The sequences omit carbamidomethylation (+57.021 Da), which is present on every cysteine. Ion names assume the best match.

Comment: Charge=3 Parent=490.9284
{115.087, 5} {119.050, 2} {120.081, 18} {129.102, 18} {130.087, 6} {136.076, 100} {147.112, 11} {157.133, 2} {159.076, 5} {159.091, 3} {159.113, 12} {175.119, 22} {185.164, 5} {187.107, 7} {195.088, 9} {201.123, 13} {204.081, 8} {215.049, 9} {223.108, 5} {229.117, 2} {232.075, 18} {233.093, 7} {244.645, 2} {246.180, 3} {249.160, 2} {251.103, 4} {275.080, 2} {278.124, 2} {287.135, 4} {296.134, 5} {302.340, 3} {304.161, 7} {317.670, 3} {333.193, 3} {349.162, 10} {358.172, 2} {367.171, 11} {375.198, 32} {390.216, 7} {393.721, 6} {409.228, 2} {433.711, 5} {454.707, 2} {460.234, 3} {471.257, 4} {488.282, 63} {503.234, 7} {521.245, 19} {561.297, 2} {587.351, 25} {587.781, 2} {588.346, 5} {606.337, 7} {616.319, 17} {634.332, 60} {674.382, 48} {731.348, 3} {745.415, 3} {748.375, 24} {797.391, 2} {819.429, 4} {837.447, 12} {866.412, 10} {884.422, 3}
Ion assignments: {"175.119": "y1 +R", "304.161": "y2 +E", "375.198": "y3 +A", "488.282": "y4 +L", "244.645": "y4++", "587.351": "y5 +V", "674.382": "y6 +S", "837.447": "y7 +Y", "195.088": "b2 +GH", "296.134": "b3 +T", "367.171": "b4 +A", "521.245": "b6 +PG", "634.332": "b7 +L", "317.670": "b7++", "797.391": "b8 +Y", "884.422": "b9 +S", "287.135": "y2-NH3", "358.172": "y3-NH3", "471.257": "y4-NH3", "819.429": "y7-H2O", "278.124": "b3-H2O", "349.162": "b4-H2O", "503.234": "b6-H2O", "616.319": "b7-H2O", "866.412": "b9-H2O", "433.711": "b9-H2O++", "606.337": "a7", "159.113": "SV-CO internal", "187.107": "SV internal", "223.108": "YS-CO internal", "233.093": "YS-H2O internal", "251.103": "YS internal", "136.076": "Y immonium"}
Match: GHTAPGLYSVLAER [99%]
Monoisotopic mass: 1469.7627 Da
Order not fixed by the main ion series: G1-H2, P5-G6

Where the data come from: Digest: trypsin.